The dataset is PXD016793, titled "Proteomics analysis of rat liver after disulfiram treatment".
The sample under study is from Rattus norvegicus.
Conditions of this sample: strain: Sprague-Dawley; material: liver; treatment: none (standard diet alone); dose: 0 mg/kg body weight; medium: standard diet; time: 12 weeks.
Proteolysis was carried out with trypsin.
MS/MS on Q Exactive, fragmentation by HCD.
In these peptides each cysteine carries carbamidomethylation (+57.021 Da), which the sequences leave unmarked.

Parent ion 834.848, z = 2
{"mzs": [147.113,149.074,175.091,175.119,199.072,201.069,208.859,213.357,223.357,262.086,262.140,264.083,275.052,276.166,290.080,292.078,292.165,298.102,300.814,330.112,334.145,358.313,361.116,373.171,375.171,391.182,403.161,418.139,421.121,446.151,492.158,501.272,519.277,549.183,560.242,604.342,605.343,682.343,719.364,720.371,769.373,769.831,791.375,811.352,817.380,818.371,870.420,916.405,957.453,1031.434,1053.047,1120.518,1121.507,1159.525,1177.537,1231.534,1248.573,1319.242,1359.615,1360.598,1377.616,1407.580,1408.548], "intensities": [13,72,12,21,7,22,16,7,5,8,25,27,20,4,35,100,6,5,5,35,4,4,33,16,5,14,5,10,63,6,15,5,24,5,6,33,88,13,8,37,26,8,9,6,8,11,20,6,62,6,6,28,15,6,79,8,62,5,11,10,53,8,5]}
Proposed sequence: MCEAGYSTSYKEDK
ID confidence: 99%
Modified residues: only the fixed ones; Cleavages seen: 12 of 13; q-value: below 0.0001; Observed mass: 1667.681 Da; Order taken from the database: M1-C2
Peak identities: 147.113 y1, 262.086 internal CE-CO, 262.140 y2, 264.083 a2, 290.080 internal CE, 292.078 b2, 292.165 internal YK, 361.116 internal CEA, 373.171 y3-H2O, 391.182 y3, 418.139 internal CEAG, 421.121 b3, 492.158 b4, 501.272 y4-H2O, 519.277 y4, 549.183 b5, 682.343 y5, 769.373 y6, 870.420 y7, 957.453 y8, 1120.518 y9, 1159.525 y10-H2O, 1177.537 y10, 1248.573 y11, 1359.615 y12-H2O, 1360.598 y12-NH3, 1377.616 y12